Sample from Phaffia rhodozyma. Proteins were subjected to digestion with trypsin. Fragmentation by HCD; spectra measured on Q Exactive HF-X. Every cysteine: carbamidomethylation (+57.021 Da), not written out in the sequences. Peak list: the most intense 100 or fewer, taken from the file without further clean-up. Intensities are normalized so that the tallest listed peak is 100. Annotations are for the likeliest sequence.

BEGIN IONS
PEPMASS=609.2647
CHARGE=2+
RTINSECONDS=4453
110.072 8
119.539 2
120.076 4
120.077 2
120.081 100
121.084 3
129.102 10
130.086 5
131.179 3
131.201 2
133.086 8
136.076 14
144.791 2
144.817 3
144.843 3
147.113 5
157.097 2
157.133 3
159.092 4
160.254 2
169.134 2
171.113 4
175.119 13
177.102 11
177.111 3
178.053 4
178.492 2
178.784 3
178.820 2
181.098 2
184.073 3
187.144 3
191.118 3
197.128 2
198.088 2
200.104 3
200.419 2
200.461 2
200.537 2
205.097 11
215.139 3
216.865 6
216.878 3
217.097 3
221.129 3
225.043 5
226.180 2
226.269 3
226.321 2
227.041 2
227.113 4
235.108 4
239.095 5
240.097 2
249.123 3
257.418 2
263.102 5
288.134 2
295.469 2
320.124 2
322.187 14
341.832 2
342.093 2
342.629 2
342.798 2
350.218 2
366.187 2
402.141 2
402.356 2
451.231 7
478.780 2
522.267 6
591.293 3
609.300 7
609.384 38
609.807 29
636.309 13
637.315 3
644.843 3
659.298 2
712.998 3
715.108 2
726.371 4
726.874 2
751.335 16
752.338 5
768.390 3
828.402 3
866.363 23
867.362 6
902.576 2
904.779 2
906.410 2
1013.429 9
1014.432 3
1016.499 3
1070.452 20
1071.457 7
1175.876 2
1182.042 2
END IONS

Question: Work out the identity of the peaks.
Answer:
  120.081 imm F
  121.084 imm F isotope
  175.119 y1
  177.102 a2
  205.097 b2
  235.108 FD-CO internal
  263.102 FD internal
  320.124 GFD internal
  322.187 y2
  451.231 y3
  522.267 y4
  636.309 y5
  637.315 y5 isotope
  751.335 y6
  752.338 y6 isotope
  866.363 y7
  867.362 y7 isotope
  1013.429 y8
  1014.432 y8 isotope
  1070.452 y9
  1071.457 y9 isotope

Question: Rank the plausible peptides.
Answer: FGFDDNAEFR, firm

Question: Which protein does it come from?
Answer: Succinate--CoA ligase [ADP-forming] subunit beta, mitochondrial (A0A0F7SWJ9), residues 247 to 256.

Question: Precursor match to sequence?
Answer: The expected m/z is 609.2647, making the error 0.0 ppm.